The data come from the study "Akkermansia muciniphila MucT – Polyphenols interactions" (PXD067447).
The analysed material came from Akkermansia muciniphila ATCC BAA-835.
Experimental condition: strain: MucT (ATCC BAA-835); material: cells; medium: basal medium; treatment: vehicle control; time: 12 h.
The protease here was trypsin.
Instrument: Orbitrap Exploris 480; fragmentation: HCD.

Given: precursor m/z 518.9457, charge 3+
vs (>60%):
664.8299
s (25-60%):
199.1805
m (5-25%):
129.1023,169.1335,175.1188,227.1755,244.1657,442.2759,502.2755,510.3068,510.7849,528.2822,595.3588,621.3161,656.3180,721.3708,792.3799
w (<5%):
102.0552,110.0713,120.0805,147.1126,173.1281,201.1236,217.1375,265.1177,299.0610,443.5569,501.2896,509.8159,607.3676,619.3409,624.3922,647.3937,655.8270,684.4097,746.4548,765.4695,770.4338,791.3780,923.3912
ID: IISGEMHYPRVPR - secure
Modified residues: none
Elemental formula: C69H111N21O18S
Theoretical neutral mass: 1553.8137 Da
Precursor mass error: +1.0 ppm
Matched intensity: 64%
Bonds covered: 6 of 12
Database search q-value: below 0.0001
Protein: Beta-galactosidase (Amuc_1686, B2UM60)
Taxon: Akkermansia muciniphila
Observed mass: 1553.815 Da
Fragment annotation: {"102.0552": "immonium E", "110.0713": "immonium H", "173.1281": "internal IS-CO", "175.1188": "y1", "199.1805": "a2", "201.1236": "internal IS", "227.1755": "b2", "443.5569": "y11^3", "528.2822": "y8^2", "607.3676": "y5-NH3", "621.3161": "y10^2", "624.3922": "y5", "655.8270": "y11-H2O^2", "656.3180": "y11-NH3^2", "664.8299": "y11^2", "721.3708": "y12^2", "770.4338": "y6-NH3"}